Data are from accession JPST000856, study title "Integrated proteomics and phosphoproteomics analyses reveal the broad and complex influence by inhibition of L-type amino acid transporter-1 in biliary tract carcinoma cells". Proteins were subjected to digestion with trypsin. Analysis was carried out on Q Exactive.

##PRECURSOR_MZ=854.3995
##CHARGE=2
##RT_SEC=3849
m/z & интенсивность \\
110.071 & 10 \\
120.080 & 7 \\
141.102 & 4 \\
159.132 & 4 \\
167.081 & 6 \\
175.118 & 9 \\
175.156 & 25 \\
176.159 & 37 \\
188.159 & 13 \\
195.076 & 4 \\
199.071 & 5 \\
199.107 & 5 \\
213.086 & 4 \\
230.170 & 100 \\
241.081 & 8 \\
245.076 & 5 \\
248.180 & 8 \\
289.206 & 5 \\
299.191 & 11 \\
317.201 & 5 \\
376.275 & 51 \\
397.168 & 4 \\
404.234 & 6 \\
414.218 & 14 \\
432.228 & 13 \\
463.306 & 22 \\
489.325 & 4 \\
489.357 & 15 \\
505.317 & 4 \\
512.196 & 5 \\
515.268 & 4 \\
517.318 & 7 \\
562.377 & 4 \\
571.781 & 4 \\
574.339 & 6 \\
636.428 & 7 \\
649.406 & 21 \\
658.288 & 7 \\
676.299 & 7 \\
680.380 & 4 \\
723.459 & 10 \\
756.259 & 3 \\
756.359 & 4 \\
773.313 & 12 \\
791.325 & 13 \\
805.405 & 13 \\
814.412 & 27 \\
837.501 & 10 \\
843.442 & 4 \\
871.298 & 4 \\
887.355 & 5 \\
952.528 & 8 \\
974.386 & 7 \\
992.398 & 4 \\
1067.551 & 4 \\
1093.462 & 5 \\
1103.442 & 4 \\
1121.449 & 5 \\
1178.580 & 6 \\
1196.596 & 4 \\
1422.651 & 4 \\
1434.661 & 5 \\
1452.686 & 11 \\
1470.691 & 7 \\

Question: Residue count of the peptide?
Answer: 10 residues long.

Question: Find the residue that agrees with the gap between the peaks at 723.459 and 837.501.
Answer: Gap 114.042: asparagine (N), residue mass 114.043.

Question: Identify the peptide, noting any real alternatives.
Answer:
#1 (tmt)-S(ph)DEDDNSFLK(tmt): confident, 99%

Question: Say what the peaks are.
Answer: [(120.080, "F immonium"), (230.170, "cleaved tag"), (376.275, "y1"), (397.168, "b1"), (414.218, "b2-H3PO4"), (489.357, "y2"), (512.196, "b2"), (636.428, "y3"), (658.288, "b4-H3PO4"), (723.459, "y4"), (756.259, "b4"), (773.313, "b5-H3PO4"), (805.405, "precursor-H3PO4(2+)"), (837.501, "y5"), (871.298, "b5"), (887.355, "b6-H3PO4"), (952.528, "y6"), (974.386, "b7-H3PO4"), (1067.551, "y7"), (1121.449, "b8-H3PO4"), (1178.580, "y8-H2O"), (1196.596, "y8")]

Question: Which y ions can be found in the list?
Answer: y1, y2, y3, y4, y5, y6, y7 and y8.

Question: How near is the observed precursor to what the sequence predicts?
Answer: Error in ppm: +2.2 (calculated m/z 854.3976).